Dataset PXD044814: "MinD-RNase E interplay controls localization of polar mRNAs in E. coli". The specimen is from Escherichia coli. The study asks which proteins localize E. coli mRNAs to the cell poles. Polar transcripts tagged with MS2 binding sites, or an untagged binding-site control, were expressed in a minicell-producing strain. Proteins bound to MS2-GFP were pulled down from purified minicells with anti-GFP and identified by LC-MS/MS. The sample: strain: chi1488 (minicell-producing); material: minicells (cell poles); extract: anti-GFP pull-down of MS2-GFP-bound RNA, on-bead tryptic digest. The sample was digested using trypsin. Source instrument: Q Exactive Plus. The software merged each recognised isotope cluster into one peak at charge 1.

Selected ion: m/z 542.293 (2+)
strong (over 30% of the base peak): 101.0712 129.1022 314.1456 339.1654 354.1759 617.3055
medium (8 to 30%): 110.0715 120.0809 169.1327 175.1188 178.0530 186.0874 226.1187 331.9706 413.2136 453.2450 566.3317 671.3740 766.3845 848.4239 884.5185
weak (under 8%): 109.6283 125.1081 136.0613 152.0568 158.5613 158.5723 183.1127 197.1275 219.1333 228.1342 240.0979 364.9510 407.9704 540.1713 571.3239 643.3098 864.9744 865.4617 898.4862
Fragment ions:
219.13	y2
671.37	y6
186.09	b2
314.15	b3
413.21	b4
766.38	b7
865.46	b8
848.42	b8-NH3
354.18	int PQQ
453.25	int QVPQ
566.33	int PQQVL
101.07	immonium Q
Ranked matches:
1) ANQVPQQVLS (prob. 99%)
Monoisotopic mass: 1082.5720 Da | Intensity explained: 40% | Cleavages seen: 5 of 9 | Source protein: Flagellin (fliC, P04949) | Position in protein: 485-494 | Observed mass: 1082.571 Da | Specificity: one end was not made by the enzyme